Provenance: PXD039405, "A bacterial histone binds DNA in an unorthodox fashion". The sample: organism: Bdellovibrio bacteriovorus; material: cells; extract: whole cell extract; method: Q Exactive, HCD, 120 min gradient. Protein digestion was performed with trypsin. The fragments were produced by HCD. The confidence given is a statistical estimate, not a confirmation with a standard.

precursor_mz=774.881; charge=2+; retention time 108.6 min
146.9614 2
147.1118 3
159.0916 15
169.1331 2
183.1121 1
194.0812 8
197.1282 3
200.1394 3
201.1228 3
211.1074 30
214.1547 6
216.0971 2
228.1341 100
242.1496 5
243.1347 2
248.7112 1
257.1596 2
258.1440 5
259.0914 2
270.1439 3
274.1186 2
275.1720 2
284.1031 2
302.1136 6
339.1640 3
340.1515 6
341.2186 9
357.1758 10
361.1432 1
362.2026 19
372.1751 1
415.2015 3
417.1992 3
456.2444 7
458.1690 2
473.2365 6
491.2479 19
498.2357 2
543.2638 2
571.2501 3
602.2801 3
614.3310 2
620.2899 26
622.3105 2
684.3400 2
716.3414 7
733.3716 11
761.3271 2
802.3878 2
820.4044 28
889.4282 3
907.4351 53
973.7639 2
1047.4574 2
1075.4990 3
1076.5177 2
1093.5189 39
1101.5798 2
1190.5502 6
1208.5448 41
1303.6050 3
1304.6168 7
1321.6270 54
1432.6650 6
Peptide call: VQLDWSSIEESQK (almost certain, 99%)
Modified residues: none | Elemental formula: C67H105N17O25 | Explained intensity: 89% | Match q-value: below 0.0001 | Order not shown by the fragments: V1-Q2
Peak identities:
y1	147.11
imm W	159.09
int SI-18	183.11
a2	200.14
int SI	201.12
b2-17	211.11
int QL-28	214.15
int SQ	216.10
b2	228.13
int QL	242.15
int IE	243.13
y2-18	257.16
y2-17	258.14
int EE	259.09
int WS	274.12
y2	275.17
int DW	302.11
b3	341.22
int QLD	357.18
y3	362.20
int IEE	372.18
int SSIE	417.20
b4	456.24
y4-18	473.24
y4	491.25
y5-18	602.28
y5	620.29
y6-17	716.34
y6	733.37
y7-18	802.39
y7	820.40
y8-18	889.43
y8	907.44
y9-18	1075.50
y9	1093.52
y10	1208.54
y11-18	1303.61
y11	1321.63
y12-17	1432.67